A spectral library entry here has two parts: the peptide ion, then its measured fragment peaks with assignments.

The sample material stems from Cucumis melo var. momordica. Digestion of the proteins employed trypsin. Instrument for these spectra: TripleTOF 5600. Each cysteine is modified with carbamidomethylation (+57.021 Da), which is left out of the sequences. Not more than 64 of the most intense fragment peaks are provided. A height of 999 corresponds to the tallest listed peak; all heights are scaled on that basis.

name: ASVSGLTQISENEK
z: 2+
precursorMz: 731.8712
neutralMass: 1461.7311
peaks:
  - [102.058, 90]
  - [110.073, 119]
  - [115.083, 90]
  - [129.108, 89]
  - [131.080, 179, "a2"]
  - [145.058, 118]
  - [186.100, 89]
  - [187.115, 148]
  - [201.120, 89]
  - [215.140, 89, "internal LT"]
  - [216.104, 90]
  - [240.143, 211]
  - [259.152, 60]
  - [276.123, 118]
  - [283.153, 90]
  - [323.135, 60]
  - [327.167, 89, "b4-H2O"]
  - [331.145, 89]
  - [487.276, 121]
  - [497.276, 119, "b6-H2O"]
  - [504.092, 89]
  - [519.247, 89, "y4"]
  - [566.945, 119]
  - [586.255, 90]
  - [606.272, 488, "y5"]
  - [624.259, 121]
  - [637.706, 118]
  - [719.360, 308, "y6"]
  - [721.341, 61]
  - [723.324, 118]
  - [810.356, 90]
  - [840.395, 118]
  - [847.411, 182, "y7"]
  - [848.428, 49]
  - [881.405, 179]
  - [885.464, 90]
  - [897.368, 90]
  - [926.447, 89]
  - [931.442, 118, "y8-NH3"]
  - [948.462, 999, "y8"]
  - [962.426, 118]
  - [982.365, 61]
  - [1026.473, 90]
  - [1118.568, 529, "y10"]
  - [1121.347, 119]
  - [1155.662, 89]
  - [1165.582, 60]
  - [1169.565, 95, "b12-H2O"]
  - [1180.574, 179]
  - [1205.610, 539, "y11"]
  - [1227.592, 60]
  - [1236.599, 59]
  - [1254.540, 239]
  - [1259.658, 59]
  - [1261.578, 59]
  - [1269.268, 59]
  - [1269.573, 59]
  - [1304.639, 59]
  - [1319.633, 59]
  - [1332.537, 59]
  - [1333.450, 30]
  - [1333.645, 33]
  - [1347.561, 30]
  - [1411.605, 59]
Probability: 99%

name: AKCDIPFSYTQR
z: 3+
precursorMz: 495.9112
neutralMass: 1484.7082
peaks:
  - [120.084, 424]
  - [129.103, 160]
  - [130.060, 186]
  - [136.079, 160]
  - [147.114, 80]
  - [157.133, 80]
  - [159.080, 133]
  - [175.117, 106, "y1"]
  - [185.166, 81]
  - [215.138, 123]
  - [222.083, 106]
  - [245.132, 106]
  - [314.161, 106]
  - [329.177, 160]
  - [342.171, 80]
  - [389.151, 106]
  - [441.804, 828]
  - [475.193, 239, "b4"]
  - [476.257, 140]
  - [504.253, 112]
  - [545.234, 106]
  - [567.285, 160, "y4"]
  - [568.264, 133]
  - [572.249, 196]
  - [588.275, 292, "b5"]
  - [636.292, 105]
  - [646.255, 106]
  - [654.322, 999, "y5"]
  - [682.273, 80]
  - [685.328, 80, "b6"]
  - [719.321, 106]
  - [733.431, 80]
  - [740.275, 80]
  - [801.388, 239, "y6"]
  - [802.358, 106]
  - [818.282, 53]
  - [825.474, 80]
  - [826.414, 53]
  - [832.389, 80, "b7"]
  - [842.480, 53]
  - [898.436, 160, "y7"]
  - [901.403, 53, "b8-H2O"]
  - [917.375, 27]
  - [917.494, 27]
  - [920.394, 53]
  - [989.434, 106]
  - [1082.496, 53, "b9"]
  - [1130.557, 53]
  - [1312.606, 23]
  - [1362.711, 23]
  - [1398.417, 23]
  - [1414.605, 24]
Probability: 99%